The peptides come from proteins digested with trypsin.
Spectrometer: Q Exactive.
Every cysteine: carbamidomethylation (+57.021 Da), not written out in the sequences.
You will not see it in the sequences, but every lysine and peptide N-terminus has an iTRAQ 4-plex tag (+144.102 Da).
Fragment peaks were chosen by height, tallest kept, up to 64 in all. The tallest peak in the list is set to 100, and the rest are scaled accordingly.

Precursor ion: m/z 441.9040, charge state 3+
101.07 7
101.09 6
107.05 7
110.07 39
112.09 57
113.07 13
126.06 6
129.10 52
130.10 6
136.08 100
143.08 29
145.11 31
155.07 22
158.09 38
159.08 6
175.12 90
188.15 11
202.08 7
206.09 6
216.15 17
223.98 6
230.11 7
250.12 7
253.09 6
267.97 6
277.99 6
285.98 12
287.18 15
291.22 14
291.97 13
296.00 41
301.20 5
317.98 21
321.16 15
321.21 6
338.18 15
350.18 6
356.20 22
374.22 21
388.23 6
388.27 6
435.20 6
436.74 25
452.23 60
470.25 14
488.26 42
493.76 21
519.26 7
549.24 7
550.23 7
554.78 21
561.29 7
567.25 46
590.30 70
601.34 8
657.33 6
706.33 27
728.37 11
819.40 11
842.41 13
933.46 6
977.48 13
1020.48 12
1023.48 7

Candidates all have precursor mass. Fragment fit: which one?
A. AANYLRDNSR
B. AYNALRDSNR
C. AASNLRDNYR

Best fit: C
A count of matched b and y ions gives 5 for A, 3 for B and 13 for C.

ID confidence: 90%
Ion assignments:
mz,ion
175.12,y1
338.18,y2
452.23,y3
567.25,y4
519.26,y8++
554.78,y9++
216.15,b1
287.18,b2
374.22,b3
488.26,b4
601.34,b5
436.74,b7++
493.76,b8++
158.09,y1-NH3
321.16,y2-NH3
435.20,y3-NH3
549.24,y4-H2O
550.23,y4-NH3
706.33,y5-NH3
819.40,y6-NH3
933.46,y7-NH3
1020.48,y8-NH3
356.20,b3-H2O
470.25,b4-H2O
188.15,a1
159.08,int AS
202.08,int SN
112.09,R-NH3 immonium
136.08,Y immonium
145.11,intact tag